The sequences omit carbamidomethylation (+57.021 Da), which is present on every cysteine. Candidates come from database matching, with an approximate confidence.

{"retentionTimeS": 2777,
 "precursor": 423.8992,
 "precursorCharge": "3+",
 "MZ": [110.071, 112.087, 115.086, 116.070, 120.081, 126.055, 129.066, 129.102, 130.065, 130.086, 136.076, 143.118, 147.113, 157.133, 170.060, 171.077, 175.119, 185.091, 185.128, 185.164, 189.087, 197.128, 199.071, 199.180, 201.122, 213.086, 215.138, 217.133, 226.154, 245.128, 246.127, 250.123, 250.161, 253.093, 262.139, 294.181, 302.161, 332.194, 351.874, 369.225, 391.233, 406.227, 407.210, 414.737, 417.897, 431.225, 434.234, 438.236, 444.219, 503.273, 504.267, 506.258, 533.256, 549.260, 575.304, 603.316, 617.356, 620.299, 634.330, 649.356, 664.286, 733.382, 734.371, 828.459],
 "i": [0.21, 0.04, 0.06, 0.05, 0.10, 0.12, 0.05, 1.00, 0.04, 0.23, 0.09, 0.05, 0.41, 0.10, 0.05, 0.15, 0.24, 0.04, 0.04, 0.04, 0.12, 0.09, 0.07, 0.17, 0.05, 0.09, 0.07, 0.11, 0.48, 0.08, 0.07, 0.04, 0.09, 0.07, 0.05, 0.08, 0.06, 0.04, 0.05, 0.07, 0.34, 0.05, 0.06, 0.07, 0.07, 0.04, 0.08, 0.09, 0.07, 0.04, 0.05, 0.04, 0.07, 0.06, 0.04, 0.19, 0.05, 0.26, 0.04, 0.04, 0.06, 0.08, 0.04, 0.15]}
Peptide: ESPKPKPDPFK
How sure: 99%
Close rivals: none
PTMs: none
Formula: C59H92N14O17
Monoisotopic mass: 1268.6765 Da
Mass error: -0.6 ppm
Cleavages seen: 7 of 10
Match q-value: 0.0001
From protein: A-kinase anchor protein 8 (Akap8, Q9DBR0)
Protein positions: 452-462
Precursor neutral mass: 1268.676 Da
Order not fixed by the main ion series: E1-S2, P3-K4, P5-K6
Peak identities:
* 120.081 = immonium F
* 129.102 = y1-H2O
* 130.086 = y1-NH3
* 147.113 = y1
* 189.087 = a2
* 199.071 = b2-H2O
* 294.181 = y2
* 302.161 = y5++
* 351.874 = y9+++
* 391.233 = y3
* 414.737 = y7++
* 417.897 = p-H2O+++
* 431.225 = b8-H2O++
* 438.236 = internal-PKPD
* 506.258 = y4
* 603.316 = y5
* 828.459 = y7

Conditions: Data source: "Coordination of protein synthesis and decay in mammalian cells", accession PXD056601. Sample organism: Mus musculus. Protein digestion was performed with trypsin. MS2 spectra: HCD, acquired on Orbitrap Exploris 480.